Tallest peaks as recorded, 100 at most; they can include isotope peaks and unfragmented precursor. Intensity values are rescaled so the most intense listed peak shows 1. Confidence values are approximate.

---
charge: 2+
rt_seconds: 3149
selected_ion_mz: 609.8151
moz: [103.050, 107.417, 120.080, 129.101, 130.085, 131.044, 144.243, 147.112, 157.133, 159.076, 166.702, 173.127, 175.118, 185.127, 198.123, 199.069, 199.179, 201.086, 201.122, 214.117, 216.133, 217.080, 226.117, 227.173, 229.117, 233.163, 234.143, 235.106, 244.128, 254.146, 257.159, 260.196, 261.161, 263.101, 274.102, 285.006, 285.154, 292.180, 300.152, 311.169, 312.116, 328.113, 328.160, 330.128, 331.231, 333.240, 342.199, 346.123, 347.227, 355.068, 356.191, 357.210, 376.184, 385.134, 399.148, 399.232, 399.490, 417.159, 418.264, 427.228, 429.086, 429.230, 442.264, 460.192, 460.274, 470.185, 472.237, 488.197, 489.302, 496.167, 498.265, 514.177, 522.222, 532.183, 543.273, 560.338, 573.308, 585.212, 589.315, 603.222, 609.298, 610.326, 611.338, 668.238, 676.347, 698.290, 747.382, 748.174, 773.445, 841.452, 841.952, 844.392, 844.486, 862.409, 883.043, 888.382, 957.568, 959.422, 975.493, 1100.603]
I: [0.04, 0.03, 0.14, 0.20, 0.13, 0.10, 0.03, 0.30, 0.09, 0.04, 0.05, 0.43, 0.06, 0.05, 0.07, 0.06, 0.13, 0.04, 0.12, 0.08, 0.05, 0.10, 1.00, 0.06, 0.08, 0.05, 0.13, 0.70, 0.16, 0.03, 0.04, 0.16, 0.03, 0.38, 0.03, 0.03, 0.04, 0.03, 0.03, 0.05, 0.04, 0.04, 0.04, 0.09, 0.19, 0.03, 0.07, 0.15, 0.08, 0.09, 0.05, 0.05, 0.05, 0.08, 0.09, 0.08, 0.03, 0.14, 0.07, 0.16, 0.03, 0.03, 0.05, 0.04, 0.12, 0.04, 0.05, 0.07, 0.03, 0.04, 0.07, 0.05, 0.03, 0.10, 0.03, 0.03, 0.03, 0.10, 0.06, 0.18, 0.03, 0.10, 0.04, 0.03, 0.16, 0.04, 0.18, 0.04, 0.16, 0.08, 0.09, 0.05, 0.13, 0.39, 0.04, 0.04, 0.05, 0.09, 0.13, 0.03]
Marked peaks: 103.050 = a1, 129.101 = y1-H2O, 130.085 = y1-NH3, 131.044 = b1, 147.112 = y1, 216.133 = a2, 226.117 = b2-H2O, 244.128 = b2, 260.196 = y2, 274.102 = int DAS, 300.152 = int LDA, 312.116 = int EEA-H2O, 328.113 = int SEE-H2O, 330.128 = int EEA, 331.231 = y3, 342.199 = int LLD, 346.123 = int SEE, 357.210 = b3, 417.159 = int ASEE, 442.264 = y4-H2O, 460.274 = y4, 472.237 = b4, 543.273 = b5, 589.315 = y5, 676.347 = y6, 747.382 = y7, 844.392 = y8-H2O, 862.409 = y8, 888.382 = b8, 959.422 = b9, 975.493 = y9
Proposed sequence: [Carbamyl]-SLLDASEEAIK
ID confidence: 0.99
Modified residues: carbamylation on the N-terminus | Chemical formula: C51H87N13O21 | Error: +1.4 ppm | Bond coverage: 10 of 10 | From protein: Vinculin (VCL, P18206) | Measured neutral mass: 1217.616 Da | Residues the ladder does not order: none

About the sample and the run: Source species: Homo sapiens. Conditions of this sample: clinical group: histologically normal; time: adult; material: platelets; extract: basic reversed-phase peptide fractionation; method: basic reversed-phase fractionation, LTQ Orbitrap Velos; fraction: 19. Digest: trypsin. Fragmentation: HCD.